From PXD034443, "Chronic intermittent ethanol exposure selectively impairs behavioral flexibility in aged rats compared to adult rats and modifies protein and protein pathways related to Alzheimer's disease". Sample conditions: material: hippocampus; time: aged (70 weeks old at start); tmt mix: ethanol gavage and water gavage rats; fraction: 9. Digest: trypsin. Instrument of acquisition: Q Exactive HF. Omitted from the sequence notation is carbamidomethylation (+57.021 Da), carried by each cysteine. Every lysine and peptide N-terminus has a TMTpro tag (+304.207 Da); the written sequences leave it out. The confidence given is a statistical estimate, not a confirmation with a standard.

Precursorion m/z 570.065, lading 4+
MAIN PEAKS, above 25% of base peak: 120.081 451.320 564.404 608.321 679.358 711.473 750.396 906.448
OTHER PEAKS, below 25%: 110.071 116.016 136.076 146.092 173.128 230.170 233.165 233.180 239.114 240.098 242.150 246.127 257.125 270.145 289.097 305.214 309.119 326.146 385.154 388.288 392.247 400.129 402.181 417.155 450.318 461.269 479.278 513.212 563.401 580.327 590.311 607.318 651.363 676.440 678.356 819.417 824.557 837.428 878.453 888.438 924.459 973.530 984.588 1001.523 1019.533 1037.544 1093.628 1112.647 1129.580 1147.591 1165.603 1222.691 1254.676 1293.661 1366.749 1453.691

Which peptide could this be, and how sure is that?
SSEAASSIQQCLFLK
Estimated probability: 0.99

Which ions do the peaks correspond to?
120.081 imm F, 242.150 internal IQ, 257.125 internal QQ, 289.097 internal QC, 305.214 cleaved tag, 392.247 b1, 402.181 internal QCL, 417.155 internal QQC, 451.320 y1, 461.269 b2-H2O, 479.278 b2, 564.404 y2, 580.327 a3, 590.311 b3-H2O, 608.321 b3, 651.363 a4, 679.358 b4, 711.473 y3, 750.396 b5, 819.417 b6-H2O, 824.557 y4, 837.428 b6, 906.448 b7-H2O, 924.459 b7, 984.588 y5, 1019.533 b8-H2O, 1037.544 b8, 1112.647 y6, 1147.591 b9-H2O, 1165.603 b9, 1293.661 b10, 1453.691 b11

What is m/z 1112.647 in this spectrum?
The peak at m/z 1112.647 is y6: the last 6 residues (QCLFLK), charge 1+.

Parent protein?
E3 ubiquitin-protein ligase TRIM32 (Trim32, Q66H79), residues 347 to 361.